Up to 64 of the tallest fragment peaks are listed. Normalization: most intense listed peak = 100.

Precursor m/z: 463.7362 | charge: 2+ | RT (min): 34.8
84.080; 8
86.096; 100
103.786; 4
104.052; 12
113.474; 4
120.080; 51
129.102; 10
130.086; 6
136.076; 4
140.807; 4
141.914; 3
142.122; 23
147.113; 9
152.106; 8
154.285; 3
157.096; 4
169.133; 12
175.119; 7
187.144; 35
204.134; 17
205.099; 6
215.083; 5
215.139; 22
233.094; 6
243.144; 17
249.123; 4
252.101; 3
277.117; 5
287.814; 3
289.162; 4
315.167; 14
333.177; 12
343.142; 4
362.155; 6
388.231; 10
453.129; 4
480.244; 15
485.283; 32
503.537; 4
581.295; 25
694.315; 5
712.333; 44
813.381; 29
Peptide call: LTMTFEGK (0.99)
Mods: none | Elemental formula: C41H67N9O13S | Calculated monoisotopic mass: 925.4579 Da | Precursor error: -0.1 ppm | Matched intensity: 72% | Backbone bonds with an ion: 7 of 7 | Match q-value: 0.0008 | Source protein: Cytosolic isocitrate dehydrogenase [NADP] (CICDH, Q9SRZ6) | Position in protein: 154-161 | Order taken from the database: none
Ions assigned: 84.08 -> immonium K-NH3 | 86.10 -> immonium L/I | 104.05 -> immonium M | 120.08 -> immonium F | 129.10 -> y1-H2O | 130.09 -> y1-NH3 | 147.11 -> y1 | 187.14 -> a2 | 204.13 -> y2 | 205.10 -> internal-TM-CO | 215.08 -> internal-TM-H2O | 215.14 -> b2 | 233.09 -> internal-TM | 249.12 -> internal-TF | 277.12 -> internal-FE | 315.17 -> y3-H2O | 333.18 -> y3 | 480.24 -> y4 | 581.30 -> y5 | 712.33 -> y6 | 813.38 -> y7

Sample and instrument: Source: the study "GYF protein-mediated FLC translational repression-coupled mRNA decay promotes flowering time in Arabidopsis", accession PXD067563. organism=Arabidopsis thaliana. Recorded for this sample: material: seedlings; time: 1 week old; genotype: gyf-1 complemented with pGYF1-GYF1-GFP; treatment: GFP-Trap pull-down; extract: GFP-Trap immunoprecipitate, on-bead digest. Proteins were digested with trypsin. Measured on Orbitrap Eclipse (HCD).